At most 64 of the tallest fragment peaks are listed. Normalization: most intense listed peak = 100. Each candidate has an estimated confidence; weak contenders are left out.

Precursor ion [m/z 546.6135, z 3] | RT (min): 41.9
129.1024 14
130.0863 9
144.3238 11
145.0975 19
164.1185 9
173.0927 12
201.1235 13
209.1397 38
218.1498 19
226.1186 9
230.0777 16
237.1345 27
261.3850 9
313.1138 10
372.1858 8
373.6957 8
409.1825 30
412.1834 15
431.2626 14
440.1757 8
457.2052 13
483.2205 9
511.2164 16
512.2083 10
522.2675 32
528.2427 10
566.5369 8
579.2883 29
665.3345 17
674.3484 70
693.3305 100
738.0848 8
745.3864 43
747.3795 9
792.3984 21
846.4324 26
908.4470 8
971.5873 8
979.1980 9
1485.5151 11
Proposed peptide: HVGDLGNVTAGADNVAK
Estimated confidence: confident, 99%
Elemental formula: C68H112N22O25 | Cleavages seen: 10 of 16 | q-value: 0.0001
Fragment ions:
y1-H2O: 129.1024
y1-NH3: 130.0863
internal TA-CO: 145.0975
internal TA: 173.0927
y2-NH3: 201.1235
a2: 209.1397
y2: 218.1498
internal DN: 230.0777
b2: 237.1345
internal GNVT: 372.1858
b4: 409.1825
y4: 431.2626
b5: 522.2675
b6: 579.2883
a7: 665.3345
y7: 674.3484
b7: 693.3305
y8: 745.3864
b8: 792.3984
y9: 846.4324

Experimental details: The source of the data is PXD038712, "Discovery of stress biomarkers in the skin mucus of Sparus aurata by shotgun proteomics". Sampled organism(s): Sparus aurata. Sample conditions: material: skin mucus; treatment: hypoxia. The sample was digested using trypsin. The experiment used Q Exactive as its mass spectrometer.